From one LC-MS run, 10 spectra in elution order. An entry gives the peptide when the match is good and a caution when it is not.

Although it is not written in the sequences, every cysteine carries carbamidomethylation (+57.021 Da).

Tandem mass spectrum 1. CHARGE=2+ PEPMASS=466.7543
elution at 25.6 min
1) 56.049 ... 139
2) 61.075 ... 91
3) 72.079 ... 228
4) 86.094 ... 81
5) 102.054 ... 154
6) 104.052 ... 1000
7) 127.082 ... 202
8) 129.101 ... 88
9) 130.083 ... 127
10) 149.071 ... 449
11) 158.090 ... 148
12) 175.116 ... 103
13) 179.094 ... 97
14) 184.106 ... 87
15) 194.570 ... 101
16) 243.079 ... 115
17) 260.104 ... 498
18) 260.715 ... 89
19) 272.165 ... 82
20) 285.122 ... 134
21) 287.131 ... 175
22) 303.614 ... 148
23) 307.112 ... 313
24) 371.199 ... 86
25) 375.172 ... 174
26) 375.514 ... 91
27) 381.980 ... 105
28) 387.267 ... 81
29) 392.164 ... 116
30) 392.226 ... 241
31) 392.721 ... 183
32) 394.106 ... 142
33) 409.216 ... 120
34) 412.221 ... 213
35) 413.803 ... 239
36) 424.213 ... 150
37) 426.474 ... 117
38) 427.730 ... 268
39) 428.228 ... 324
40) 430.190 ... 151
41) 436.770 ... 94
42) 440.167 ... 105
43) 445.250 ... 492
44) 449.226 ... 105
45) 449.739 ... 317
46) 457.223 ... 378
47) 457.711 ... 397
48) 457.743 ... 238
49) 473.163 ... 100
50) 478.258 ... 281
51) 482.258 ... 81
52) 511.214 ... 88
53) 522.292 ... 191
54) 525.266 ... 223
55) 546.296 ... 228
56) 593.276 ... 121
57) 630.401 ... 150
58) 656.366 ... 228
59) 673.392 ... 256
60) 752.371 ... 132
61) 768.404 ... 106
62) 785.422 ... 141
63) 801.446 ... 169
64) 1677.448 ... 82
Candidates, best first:
- MQDK(+43.01)VLR	0.90
Mods: carbamylation on K4 | Bonds covered: 4 of 6 | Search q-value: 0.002
Identified fragments:
175.116  y1
387.267  y3
673.392  y5
801.446  y6
260.104  b2
158.090  y1-NH3
656.366  y5-NH3
392.226  y6-H2O++
392.721  y6-NH3++
243.079  b2-NH3
457.743  precursor-H2O++
72.079  immonium V
86.094  immonium L/I
104.052  immonium M

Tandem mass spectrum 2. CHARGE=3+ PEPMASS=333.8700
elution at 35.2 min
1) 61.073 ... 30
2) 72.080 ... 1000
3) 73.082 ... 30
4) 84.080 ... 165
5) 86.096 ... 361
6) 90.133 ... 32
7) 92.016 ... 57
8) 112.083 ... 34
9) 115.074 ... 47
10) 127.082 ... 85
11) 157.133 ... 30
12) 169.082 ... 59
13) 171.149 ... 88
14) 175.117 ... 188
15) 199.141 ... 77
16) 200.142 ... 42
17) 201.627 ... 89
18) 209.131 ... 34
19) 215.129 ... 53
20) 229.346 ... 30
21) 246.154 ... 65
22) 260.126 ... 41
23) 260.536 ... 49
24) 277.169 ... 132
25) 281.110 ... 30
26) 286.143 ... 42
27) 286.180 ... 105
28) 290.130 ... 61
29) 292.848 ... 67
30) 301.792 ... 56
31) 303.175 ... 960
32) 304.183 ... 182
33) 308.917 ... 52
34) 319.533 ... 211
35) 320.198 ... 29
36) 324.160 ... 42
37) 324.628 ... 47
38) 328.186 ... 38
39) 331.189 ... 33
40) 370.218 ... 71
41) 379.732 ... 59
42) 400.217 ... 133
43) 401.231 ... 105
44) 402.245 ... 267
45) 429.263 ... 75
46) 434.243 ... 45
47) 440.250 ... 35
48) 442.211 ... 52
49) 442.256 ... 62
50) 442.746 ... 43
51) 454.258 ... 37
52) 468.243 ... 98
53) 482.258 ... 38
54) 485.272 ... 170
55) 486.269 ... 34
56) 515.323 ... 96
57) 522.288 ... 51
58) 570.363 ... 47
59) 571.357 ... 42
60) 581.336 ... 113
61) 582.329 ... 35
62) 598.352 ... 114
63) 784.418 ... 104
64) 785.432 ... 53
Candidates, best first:
- VVDK(+43.01)LVGAR	0.80
- (+43.01)-VVDKLVGAR	0.05
Same sequence; the site is what is uncertain.
Identified fragments (best match):
175.117  y1
246.154  y2
303.175  y3
402.245  y4
201.627  y4++
515.323  y5
401.231  y7++
199.141  b2
485.272  b4
598.352  b5
286.143  y3-NH3
784.418  y7-NH3
442.256  y8-NH3++
468.243  b4-NH3
581.336  b5-NH3
171.149  a2
286.180  a3
328.186  precursor-NH3+++
400.217  internal DK(+43.01)L
72.080  immonium V
86.096  immonium L/I
73.082  immonium V 13C

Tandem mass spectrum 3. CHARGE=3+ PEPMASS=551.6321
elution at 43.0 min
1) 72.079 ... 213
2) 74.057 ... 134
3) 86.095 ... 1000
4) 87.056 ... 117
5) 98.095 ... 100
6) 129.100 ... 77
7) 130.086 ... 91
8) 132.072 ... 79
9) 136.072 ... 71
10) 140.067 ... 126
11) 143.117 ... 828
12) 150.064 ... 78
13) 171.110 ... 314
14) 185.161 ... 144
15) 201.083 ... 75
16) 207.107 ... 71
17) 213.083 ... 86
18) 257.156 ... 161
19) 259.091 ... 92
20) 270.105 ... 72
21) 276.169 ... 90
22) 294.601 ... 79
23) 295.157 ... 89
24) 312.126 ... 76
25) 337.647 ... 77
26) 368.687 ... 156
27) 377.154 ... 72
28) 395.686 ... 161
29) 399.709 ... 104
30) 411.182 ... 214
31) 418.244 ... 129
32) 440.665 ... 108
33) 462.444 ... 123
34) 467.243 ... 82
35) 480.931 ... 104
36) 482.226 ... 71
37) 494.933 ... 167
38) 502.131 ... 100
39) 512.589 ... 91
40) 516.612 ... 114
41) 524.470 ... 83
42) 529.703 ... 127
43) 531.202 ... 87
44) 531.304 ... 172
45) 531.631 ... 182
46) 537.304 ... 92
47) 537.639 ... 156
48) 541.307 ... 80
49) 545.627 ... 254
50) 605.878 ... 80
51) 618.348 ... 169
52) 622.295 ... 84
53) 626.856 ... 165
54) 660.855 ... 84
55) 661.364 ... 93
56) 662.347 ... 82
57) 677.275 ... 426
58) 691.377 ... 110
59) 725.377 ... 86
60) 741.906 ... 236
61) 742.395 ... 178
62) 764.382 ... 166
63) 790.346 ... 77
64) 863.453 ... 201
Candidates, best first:
- GLTEK(+43.01)ILGHKEEQK	0.35
Identified fragments:
661.364  y5
399.709  y6++
541.307  y9++
626.856  y10++
691.377  y11++
741.906  y12++
494.933  y12+++
171.110  b2
130.086  y1-NH3
618.348  y10-NH3++
143.117  a2
545.627  precursor-H2O+++
86.095  immonium L/I

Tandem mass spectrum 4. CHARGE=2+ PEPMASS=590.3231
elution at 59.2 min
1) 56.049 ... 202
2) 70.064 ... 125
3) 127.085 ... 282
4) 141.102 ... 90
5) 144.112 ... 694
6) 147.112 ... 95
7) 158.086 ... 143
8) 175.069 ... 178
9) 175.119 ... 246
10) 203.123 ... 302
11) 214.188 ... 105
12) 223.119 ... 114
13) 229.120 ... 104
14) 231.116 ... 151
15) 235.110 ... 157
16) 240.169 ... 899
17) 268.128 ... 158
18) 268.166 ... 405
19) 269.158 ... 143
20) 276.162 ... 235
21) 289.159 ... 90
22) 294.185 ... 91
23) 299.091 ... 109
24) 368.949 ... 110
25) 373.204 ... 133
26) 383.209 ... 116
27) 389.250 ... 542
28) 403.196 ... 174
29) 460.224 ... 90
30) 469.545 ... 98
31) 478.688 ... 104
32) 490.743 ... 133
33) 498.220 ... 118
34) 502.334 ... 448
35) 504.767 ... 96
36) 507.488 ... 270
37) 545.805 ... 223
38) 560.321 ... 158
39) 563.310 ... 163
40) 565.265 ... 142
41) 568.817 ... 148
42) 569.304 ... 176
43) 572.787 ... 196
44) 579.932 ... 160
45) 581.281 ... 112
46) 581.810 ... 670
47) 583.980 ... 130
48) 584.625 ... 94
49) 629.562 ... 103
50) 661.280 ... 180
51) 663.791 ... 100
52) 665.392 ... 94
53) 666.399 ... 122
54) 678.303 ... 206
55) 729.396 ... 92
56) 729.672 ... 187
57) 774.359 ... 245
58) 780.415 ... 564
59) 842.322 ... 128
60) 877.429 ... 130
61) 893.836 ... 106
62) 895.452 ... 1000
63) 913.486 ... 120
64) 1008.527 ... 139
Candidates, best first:
- K(+43.01)LDDYLLTR	0.85
Mods: carbamylation on K1 | Bonds covered: 8 of 8
Identified fragments:
175.119  y1
276.162  y2
389.250  y3
502.334  y4
665.392  y5
780.415  y6
895.452  y7
1008.527  y8
504.767  y8++
678.303  b5
877.429  y7-H2O
268.166  b2-NH3
498.220  b4-NH3
661.280  b5-NH3
774.359  b6-NH3
144.112  a1
581.810  precursor-NH3++

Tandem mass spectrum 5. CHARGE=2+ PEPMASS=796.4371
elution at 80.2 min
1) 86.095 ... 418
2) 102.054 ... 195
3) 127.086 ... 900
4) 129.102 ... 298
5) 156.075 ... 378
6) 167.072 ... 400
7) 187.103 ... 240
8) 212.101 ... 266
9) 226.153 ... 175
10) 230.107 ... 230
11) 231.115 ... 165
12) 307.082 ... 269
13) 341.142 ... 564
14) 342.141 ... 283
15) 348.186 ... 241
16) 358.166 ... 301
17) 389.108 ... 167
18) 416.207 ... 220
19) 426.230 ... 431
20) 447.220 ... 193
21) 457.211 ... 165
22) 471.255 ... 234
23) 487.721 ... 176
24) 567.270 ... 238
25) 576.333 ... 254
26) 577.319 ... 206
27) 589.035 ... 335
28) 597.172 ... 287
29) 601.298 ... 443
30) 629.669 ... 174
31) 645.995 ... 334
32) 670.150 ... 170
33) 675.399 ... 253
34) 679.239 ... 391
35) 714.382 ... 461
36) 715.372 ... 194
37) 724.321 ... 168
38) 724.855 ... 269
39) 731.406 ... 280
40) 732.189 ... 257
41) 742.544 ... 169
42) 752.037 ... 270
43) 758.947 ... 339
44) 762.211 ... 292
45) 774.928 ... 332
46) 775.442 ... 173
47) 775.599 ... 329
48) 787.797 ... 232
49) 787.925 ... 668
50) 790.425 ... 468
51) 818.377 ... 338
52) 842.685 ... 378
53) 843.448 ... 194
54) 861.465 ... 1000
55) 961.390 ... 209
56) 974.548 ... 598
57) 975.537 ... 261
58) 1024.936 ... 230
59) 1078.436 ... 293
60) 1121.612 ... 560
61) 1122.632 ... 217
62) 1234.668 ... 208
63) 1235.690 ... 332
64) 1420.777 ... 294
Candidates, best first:
- K(+43.01)GELFLADVSTQLK	0.90
Mods: carbamylation on K1 | Bonds covered: 8 of 13
Identified fragments:
576.333  y5
675.399  y6
790.425  y7
861.465  y8
974.548  y9
1121.612  y10
1420.777  y13
358.166  b3
471.255  b4
731.406  b6
129.102  y1-H2O
843.448  y8-H2O
212.101  b2-NH3
341.142  b3-NH3
601.298  b5-NH3
714.382  b6-NH3
787.925  precursor-NH3++
447.220  internal GELF
86.095  immonium L/I
102.054  immonium E

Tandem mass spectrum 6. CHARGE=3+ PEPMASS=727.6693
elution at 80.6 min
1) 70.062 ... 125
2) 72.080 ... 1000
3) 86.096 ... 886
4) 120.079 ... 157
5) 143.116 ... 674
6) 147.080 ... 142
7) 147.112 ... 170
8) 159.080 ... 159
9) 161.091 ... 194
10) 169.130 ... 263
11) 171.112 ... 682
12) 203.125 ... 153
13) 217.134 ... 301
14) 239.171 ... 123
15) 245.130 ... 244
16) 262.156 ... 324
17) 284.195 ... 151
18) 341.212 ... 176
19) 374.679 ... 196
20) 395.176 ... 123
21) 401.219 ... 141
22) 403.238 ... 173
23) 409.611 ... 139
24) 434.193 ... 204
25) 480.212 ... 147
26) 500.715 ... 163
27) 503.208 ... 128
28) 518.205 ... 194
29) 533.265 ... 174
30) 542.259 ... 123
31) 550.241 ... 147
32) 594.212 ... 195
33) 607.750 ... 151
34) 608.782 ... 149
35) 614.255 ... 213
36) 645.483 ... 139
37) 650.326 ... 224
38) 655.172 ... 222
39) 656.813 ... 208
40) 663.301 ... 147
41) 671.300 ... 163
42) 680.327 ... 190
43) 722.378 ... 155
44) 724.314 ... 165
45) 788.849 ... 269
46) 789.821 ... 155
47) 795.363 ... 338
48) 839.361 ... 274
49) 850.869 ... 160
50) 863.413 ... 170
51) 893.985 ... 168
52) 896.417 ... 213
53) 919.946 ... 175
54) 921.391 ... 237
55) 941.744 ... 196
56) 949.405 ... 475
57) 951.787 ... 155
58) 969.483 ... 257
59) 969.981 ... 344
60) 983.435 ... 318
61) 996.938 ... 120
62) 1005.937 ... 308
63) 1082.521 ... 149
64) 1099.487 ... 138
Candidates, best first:
- GILGYTEEDVVSTDFVGDSR with a sodium ion in place of a proton (+21.982 Da) (unlocalised)	0.90
Identified fragments:
262.156  y2
434.193  y4
533.265  y5
680.327  y6
795.363  y7
896.417  y8
983.435  y9
1082.521  y10
724.314  y13++
788.849  y14++
839.361  y15++
949.405  y17++
1005.937  y18++
171.112  b2
284.195  b3
341.212  b4
863.413  b8
1099.487  b10
663.301  y6-NH3
996.938  y18-H2O++
143.116  a2
72.080  immonium V
86.096  immonium L/I
120.079  immonium F

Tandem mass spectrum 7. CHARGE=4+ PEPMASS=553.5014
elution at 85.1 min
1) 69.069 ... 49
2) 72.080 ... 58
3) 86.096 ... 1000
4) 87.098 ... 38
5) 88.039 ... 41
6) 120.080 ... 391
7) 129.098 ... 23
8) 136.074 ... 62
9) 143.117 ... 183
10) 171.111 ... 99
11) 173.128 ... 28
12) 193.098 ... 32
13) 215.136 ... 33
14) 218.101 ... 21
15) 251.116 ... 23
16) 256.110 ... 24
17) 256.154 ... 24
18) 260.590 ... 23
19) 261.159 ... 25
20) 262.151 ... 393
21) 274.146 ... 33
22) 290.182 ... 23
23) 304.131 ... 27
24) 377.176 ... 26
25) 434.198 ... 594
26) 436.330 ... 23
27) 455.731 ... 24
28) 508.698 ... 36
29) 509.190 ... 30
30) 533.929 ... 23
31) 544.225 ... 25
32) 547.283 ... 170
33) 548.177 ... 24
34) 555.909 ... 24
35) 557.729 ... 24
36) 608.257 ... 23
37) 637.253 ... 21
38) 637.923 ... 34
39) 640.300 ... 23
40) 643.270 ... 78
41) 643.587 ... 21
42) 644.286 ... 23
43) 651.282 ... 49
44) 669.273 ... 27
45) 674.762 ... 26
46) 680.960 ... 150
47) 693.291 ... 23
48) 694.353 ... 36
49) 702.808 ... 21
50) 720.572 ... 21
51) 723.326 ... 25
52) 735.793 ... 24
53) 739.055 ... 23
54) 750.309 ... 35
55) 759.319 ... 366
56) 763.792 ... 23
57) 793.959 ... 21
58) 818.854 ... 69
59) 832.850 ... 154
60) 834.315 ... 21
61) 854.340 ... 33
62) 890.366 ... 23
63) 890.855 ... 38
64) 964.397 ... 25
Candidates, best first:
- GILGYTEEDVVSTDFIGDSR plus a calcium ion in place of two protons (+37.947 Da), site not determined	0.40
Identified fragments:
262.151  y2
377.176  y3
434.198  y4
547.283  y5
274.146  y5++
694.353  y6
854.340  y15++
964.397  y17++
171.111  b2
143.117  a2
261.159  internal FI
72.080  immonium V
86.096  immonium L/I
88.039  immonium D
120.080  immonium F
136.074  immonium Y
87.098  immonium L/I 13C

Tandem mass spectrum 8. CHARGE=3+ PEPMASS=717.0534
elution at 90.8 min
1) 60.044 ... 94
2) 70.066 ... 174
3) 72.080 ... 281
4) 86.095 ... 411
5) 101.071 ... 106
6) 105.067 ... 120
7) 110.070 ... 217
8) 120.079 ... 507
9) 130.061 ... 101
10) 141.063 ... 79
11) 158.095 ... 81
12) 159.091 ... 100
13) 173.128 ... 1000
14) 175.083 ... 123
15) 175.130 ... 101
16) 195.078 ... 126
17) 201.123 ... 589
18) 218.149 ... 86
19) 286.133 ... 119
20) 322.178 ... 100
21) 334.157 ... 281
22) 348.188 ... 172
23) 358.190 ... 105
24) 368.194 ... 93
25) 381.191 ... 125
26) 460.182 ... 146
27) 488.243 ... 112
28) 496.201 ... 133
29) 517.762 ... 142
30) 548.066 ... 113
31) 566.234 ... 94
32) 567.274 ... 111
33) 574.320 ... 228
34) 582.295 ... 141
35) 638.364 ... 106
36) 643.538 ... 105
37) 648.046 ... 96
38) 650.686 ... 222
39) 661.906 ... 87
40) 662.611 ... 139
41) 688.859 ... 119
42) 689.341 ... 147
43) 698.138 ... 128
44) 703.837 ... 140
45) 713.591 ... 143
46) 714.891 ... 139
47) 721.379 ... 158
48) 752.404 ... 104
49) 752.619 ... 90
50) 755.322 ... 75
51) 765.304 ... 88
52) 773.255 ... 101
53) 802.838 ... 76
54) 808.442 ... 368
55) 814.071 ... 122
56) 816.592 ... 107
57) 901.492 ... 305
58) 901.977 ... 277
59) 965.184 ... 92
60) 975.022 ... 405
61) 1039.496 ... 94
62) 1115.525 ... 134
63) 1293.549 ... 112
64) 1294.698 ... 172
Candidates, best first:
- SIFWIAHPGGPAILDQVEAK	0.90
Mods: none | Bonds covered: 9 of 19 | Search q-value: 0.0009
Identified fragments:
218.149  y2
574.320  y5
689.341  y6
1294.698  y13
808.442  y16++
901.492  y17++
975.022  y18++
201.123  b2
348.188  b3
582.295  b11++
901.977  b17++
60.044  a1
173.128  a2
334.157  internal FW
70.066  immonium P
72.080  immonium V
86.095  immonium L/I
101.071  immonium Q
110.070  immonium H
120.079  immonium F
159.091  immonium W

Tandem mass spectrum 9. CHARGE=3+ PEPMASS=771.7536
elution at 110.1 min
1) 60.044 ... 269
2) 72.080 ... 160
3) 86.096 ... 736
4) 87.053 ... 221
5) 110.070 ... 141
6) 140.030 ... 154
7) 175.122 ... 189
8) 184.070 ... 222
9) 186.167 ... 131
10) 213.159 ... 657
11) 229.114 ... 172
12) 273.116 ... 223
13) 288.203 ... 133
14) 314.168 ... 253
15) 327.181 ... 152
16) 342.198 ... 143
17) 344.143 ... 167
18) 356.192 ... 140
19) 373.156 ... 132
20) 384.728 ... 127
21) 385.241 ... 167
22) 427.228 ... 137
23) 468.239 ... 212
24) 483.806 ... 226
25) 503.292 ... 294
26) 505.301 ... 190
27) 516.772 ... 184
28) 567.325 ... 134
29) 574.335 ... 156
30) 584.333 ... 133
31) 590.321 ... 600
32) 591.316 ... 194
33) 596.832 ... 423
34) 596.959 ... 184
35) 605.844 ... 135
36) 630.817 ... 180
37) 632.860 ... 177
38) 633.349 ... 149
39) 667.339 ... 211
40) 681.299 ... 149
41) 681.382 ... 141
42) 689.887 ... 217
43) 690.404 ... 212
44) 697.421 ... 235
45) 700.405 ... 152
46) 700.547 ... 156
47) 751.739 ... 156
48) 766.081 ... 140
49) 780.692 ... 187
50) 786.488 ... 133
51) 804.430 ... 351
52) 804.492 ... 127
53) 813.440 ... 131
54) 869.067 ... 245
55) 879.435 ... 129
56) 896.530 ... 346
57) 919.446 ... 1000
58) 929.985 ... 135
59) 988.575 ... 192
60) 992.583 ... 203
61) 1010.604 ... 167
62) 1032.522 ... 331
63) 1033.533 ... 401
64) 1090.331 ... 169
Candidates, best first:
- VLAEK(+43.01)IAQLNSAIDDVSSQLR	0.90
Mods: carbamylation on K5 | Bonds covered: 14 of 20 | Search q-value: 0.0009
Identified fragments:
175.122  y1
288.203  y2
503.292  y4
590.321  y5
804.430  y7
919.446  y8
1032.522  y9
516.772  y9++
213.159  b2
584.333  b5
697.421  b6
384.728  b7++
896.530  b8
505.301  b9++
605.844  b11++
567.325  b5-NH3
992.583  b9-NH3
596.832  b11-H2O++
632.860  b12-NH3++
766.081  precursor-NH3+++
273.116  internal NSA
314.168  internal LAE
344.143  internal IDD
356.192  internal QLN
427.228  internal AQLN
60.044  immonium S
72.080  immonium V
86.096  immonium L/I
1033.533  y9 13C

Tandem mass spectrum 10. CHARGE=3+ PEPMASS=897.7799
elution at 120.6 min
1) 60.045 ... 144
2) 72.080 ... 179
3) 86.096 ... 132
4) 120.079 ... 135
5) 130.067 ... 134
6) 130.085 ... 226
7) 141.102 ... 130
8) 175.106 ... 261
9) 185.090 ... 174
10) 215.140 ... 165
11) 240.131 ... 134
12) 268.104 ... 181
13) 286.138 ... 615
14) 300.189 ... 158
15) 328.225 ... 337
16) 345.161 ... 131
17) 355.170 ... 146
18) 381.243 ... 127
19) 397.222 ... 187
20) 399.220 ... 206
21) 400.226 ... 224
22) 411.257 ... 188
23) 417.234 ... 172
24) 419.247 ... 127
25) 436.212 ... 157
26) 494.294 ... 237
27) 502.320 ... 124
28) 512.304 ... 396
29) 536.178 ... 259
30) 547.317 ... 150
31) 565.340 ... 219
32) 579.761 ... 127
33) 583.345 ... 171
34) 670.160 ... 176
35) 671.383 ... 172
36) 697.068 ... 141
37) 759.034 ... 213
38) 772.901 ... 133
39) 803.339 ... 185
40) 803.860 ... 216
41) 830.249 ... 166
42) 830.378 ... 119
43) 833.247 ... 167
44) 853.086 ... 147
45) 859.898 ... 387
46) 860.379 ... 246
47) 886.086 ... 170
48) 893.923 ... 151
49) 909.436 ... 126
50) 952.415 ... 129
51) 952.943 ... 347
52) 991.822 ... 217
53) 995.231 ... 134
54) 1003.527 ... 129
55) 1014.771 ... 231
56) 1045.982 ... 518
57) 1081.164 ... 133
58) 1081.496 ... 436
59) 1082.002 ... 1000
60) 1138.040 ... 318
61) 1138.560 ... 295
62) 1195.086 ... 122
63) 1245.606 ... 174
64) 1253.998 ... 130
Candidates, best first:
- TTTLLAWSVIEFGDEMGSQIEHAR	0.90
Mods: none | Bonds covered: 7 of 23 | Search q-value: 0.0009
Identified fragments:
803.339  y14++
859.898  y15++
909.436  y16++
952.943  y17++
1045.982  y18++
1081.496  y19++
1138.040  y20++
417.234  b4
185.090  b2-H2O
286.138  b3-H2O
399.220  b4-H2O
512.304  b5-H2O
583.345  b6-H2O
175.106  a2
300.189  internal SVI
328.225  internal TLL
60.045  immonium S
72.080  immonium V
86.096  immonium L/I
120.079  immonium F
1082.002  y19++ 13C

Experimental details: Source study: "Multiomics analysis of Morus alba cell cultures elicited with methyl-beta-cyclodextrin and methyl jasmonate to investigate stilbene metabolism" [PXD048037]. Sample: Morus alba. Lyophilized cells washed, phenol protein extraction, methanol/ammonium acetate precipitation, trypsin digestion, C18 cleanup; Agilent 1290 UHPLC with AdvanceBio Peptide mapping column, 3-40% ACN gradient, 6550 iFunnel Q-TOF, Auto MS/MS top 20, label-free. Conditions of this sample: material: suspension culture cells; extract: total protein, phenol extraction, tryptic digest. Proteins were proteolysed with trypsin. Spectra from 6550 iFunnel Q-TOF LC/MS, fragmentation method CID.